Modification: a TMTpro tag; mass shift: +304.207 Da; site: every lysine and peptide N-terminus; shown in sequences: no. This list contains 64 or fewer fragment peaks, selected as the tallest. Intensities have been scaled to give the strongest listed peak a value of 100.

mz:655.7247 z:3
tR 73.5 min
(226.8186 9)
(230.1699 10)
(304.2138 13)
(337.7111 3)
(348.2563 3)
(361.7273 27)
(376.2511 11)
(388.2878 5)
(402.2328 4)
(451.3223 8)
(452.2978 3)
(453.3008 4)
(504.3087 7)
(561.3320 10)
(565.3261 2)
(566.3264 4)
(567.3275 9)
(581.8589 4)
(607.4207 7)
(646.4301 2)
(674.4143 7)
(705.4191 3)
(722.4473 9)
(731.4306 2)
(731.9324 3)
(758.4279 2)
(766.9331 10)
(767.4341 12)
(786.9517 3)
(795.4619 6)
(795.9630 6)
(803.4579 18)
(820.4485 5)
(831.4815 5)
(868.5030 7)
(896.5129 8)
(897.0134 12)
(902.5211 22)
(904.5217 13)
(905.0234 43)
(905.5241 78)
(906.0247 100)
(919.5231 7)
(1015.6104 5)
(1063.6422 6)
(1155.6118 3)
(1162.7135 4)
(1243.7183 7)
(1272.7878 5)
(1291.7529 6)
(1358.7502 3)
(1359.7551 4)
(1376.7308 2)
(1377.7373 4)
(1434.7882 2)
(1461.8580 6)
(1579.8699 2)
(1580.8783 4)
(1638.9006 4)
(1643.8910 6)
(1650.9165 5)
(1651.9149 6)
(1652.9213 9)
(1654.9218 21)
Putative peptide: AQGIEVLLDDRK
Assignment confidence: 0.99
PTMs: only the fixed ones; Calculated monoisotopic mass: 1964.1552 Da; Precursor error: -1.5 ppm; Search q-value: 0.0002
What each peak is:
361.7273 → y3++
902.5211 → b6
803.4579 → b5
304.2138 → y2++
376.2511 → b1
561.3320 → b3
722.4473 → y3
451.3223 → y1
607.4207 → y2
1243.7183 → b9
504.3087 → b2
674.4143 → b4
795.9630 → y11++ 13C
1291.7529 → y8
1063.6422 → y6
1461.8580 → y10
795.4619 → y11++
820.4485 → y4-NH3
1015.6104 → b7
1162.7135 → y7
581.8589 → y7++
1359.7551 → b10 13C
348.2563 → a1
705.4191 → y3-NH3
731.9324 → y10++ 13C
786.9517 → y11-NH3++
1358.7502 → b10
731.4306 → y10++

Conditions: The sample was digested using trypsin. Data were collected on Orbitrap Fusion Lumos.